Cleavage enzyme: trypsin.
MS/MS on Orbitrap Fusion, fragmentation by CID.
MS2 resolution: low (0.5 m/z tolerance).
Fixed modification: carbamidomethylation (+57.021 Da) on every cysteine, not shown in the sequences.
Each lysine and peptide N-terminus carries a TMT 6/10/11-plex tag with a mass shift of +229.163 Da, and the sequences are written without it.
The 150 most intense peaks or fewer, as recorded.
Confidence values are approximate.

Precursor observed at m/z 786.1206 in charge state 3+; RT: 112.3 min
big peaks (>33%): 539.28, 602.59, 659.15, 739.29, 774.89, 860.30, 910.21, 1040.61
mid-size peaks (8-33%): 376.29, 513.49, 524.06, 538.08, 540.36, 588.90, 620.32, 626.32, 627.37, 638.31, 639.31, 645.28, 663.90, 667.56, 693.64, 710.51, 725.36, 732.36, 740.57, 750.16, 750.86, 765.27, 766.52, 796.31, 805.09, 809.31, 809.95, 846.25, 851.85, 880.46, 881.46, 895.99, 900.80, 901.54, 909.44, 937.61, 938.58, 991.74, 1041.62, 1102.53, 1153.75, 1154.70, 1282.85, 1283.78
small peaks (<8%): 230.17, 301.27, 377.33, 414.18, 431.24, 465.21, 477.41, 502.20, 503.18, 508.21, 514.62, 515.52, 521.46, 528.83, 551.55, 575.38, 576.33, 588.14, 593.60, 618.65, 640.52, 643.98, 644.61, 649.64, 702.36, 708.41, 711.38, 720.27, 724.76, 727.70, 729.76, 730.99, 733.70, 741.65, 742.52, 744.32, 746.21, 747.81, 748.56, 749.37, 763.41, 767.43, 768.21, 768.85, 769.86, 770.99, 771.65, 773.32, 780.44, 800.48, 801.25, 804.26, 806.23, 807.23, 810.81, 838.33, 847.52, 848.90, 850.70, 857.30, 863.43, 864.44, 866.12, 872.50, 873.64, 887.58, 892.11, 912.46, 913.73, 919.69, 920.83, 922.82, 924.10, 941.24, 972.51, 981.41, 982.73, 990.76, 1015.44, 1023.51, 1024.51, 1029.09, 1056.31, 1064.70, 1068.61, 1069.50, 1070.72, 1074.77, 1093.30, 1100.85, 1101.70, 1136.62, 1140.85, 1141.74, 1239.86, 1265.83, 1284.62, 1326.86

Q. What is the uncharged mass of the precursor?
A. That works out to 2355.340 Da: (m/z − 1.00728) × 3.

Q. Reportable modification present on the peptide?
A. No, none to report.

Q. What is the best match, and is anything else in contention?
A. AIVLLPTHELCNQVYK (99%)

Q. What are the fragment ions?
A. 739.29 b11 2+ or b5; 602.59 b9 2+; 860.30 b13 2+; 539.28 y2; 659.15 b10 2+; 1040.61 y6; 638.31 y3; 909.44 b14 2+; 880.46 y5; 376.29 y1; 626.32 b4; 540.36 y2 isotope; 1153.75 y7; 538.08 b8 2+; 1041.62 y6 isotope; 796.31 b12 2+; 1154.70 y7 isotope; 937.61 b7; 513.49 b3; 881.46 y5 isotope; 639.31 y3 isotope; 809.31 y11 2+; 620.32 y3-H2O; 627.37 b4 isotope; 710.51 y9 2+; 938.58 b7 isotope; 414.18 b2; 1074.77 b8; 301.27 b1; 377.33 y1 isotope; 514.62 b3 isotope